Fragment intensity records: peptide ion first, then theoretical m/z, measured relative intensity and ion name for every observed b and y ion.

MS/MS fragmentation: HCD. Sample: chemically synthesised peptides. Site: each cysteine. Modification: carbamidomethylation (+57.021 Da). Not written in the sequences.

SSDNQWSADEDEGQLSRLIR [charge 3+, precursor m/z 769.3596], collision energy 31
175.071 5 b2
175.119 29 y1
404.141 6 b4
471.796 5 y8++
532.200 9 b5
536.317 29 y9++
593.831 6 y10++
658.352 24 y11++
715.865 16 y12++
751.384 35 y13++
794.900 100 y14++
887.940 65 y15++
951.969 12 y16++
1008.990 9 y17++
1066.480 6 b19++
1066.504 6 y18++

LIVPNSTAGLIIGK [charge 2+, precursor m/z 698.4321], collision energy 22
147.113 1 y1
204.134 3 y2
227.175 51 b2
317.218 3 y3
326.244 29 b3
423.297 1 b4
430.302 2 y4
487.287 1 y10++
535.814 100 y11++
537.340 1 b5
543.386 1 y5
585.348 42 y12++
600.408 1 y6
624.372 1 b6
641.890 1 y13++
671.445 1 y7
725.419 1 b7
772.493 1 y8
796.456 1 b8
853.478 1 b9
859.525 1 y9
966.562 1 b10
973.568 1 y10
1070.620 39 y11
1079.646 1 b11
1169.689 5 y12
1192.730 1 b12
1249.751 1 b13
1282.773 1 y13

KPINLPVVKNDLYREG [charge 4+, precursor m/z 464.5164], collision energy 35
181.095 1 y3++
226.155 11 b2
227.145 1 b4++
332.213 3 b6++
339.239 18 b3
361.183 18 y3
398.216 2 y10+++
430.566 22 y11+++
453.282 100 b4
497.751 40 y8++
524.246 81 y4
547.285 39 y9++
566.366 71 b5
596.820 23 y10++
609.864 10 b11++
637.330 38 y5
645.346 70 y11++
752.357 26 y6
762.487 4 b7
861.556 5 b8
866.400 71 y7
994.495 39 y8
1093.564 28 y9
1192.632 4 y10

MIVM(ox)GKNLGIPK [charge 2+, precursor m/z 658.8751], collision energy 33
147.113 38 y1
244.166 100 y2
245.132 25 b2
344.200 9 b3
491.236 7 b4
536.813 17 y10++
826.515 11 y8
960.501 5 b9
973.550 9 y9
1072.618 8 y10
1073.585 14 b10

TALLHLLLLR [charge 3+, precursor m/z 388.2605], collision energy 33
173.092 20 b2
175.119 24 y1
286.176 3 b3
288.203 10 y2
382.761 89 y6++
401.287 23 y3
439.303 13 y7++
495.845 4 y8++
514.371 67 y4
531.363 6 y9++
536.319 2 b5
627.455 100 y5
764.514 42 y6
877.598 13 y7

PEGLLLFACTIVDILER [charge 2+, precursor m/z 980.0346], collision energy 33
175.119 26 y1
227.103 43 b2
284.124 92 b3
304.162 7 y2
397.208 100 b4
417.246 14 y3
510.292 68 b5
530.330 51 y4
559.797 1 y9++
623.376 33 b6
645.357 14 y5
744.425 14 y6
770.445 9 b7
841.482 4 b8
857.509 10 y7
958.557 16 y8
1001.512 1 b9
1102.560 2 b10
1118.587 38 y9
1189.625 69 y10
1314.713 1 b12
1336.693 84 y11
1429.740 2 b13
1449.777 47 y12
1562.861 22 y13
1675.945 2 y14
1732.967 5 y15
1862.009 1 y16

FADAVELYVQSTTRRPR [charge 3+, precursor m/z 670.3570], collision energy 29
175.119 17 y1
219.113 25 b2
272.172 5 y2
334.140 42 b3
405.177 18 b4
504.245 21 b5
632.349 27 y10++
633.288 6 b6
688.891 27 y11++
753.413 100 y12++
802.947 52 y13++
838.466 28 y14++
895.979 92 y15++
931.498 43 y16++

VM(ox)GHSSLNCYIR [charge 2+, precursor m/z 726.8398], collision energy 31
175.119 23 y1
247.111 9 b2
288.203 3 y2
304.133 3 b3
441.191 12 b4
528.224 5 b5
575.277 35 y9++
603.788 45 y10++
611.297 8 y4
615.255 3 b6
677.306 34 y11++
725.340 17 y5
838.424 20 y6
925.456 52 y7
1012.488 100 y8
1149.547 8 y9
1206.568 53 y10

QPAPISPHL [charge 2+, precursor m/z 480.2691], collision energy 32
132.102 96 y1
269.161 100 y2
332.195 90 y6++
366.214 60 y3
453.246 23 y4
566.330 21 y5
663.382 40 y6
691.377 70 b7
734.420 32 y7

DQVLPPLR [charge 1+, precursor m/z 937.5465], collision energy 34
175.119 24 y1
244.093 34 b2
288.203 1 y2
343.161 36 b3
385.256 4 y3
456.245 6 b4
482.309 50 y4
553.298 2 b5
595.393 7 y5
694.461 3 y6
763.435 1 b7
822.520 100 y7